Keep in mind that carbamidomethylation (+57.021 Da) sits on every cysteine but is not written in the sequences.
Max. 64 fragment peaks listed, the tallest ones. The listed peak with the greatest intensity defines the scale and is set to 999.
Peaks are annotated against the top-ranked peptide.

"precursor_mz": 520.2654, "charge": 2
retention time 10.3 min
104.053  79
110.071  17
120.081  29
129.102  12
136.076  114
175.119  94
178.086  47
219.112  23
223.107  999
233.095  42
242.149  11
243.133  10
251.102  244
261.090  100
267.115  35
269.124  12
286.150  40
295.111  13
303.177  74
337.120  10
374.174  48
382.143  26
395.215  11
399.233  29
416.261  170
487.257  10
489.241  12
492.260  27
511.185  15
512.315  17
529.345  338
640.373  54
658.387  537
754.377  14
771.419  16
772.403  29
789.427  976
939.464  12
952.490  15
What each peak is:
y1: 175.119
y2: 303.177
y3: 416.261
y4: 529.345
y5: 658.387
y6: 789.427
y6²⁺: 395.215
y7: 952.490
b2: 251.102
b3: 382.143
b4: 511.185
y2-NH3: 286.150
y3-NH3: 399.233
y4-NH3: 512.315
y5-H2O: 640.373
y6-H2O: 771.419
y6-NH3: 772.403
b2-H2O: 233.095
a2: 223.107
internal LQ: 242.149
internal EL: 243.133
internal ME: 261.090
internal YM-CO: 267.115
internal YM: 295.111
internal MEL: 374.174
internal MELL: 487.257
immonium M: 104.053
immonium Y: 136.076
Assignment: SYMELLQR (99%)
Theoretical neutral mass: 1038.5168 Da
Share of listed intensity explained: 95%
Bonds covered: 7 of 7
Neutral mass: 1038.516 Da

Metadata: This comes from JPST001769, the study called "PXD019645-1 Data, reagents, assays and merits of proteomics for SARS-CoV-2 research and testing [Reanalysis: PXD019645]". Protein cleavage by trypsin. Mass spectrometer: Orbitrap Fusion Lumos.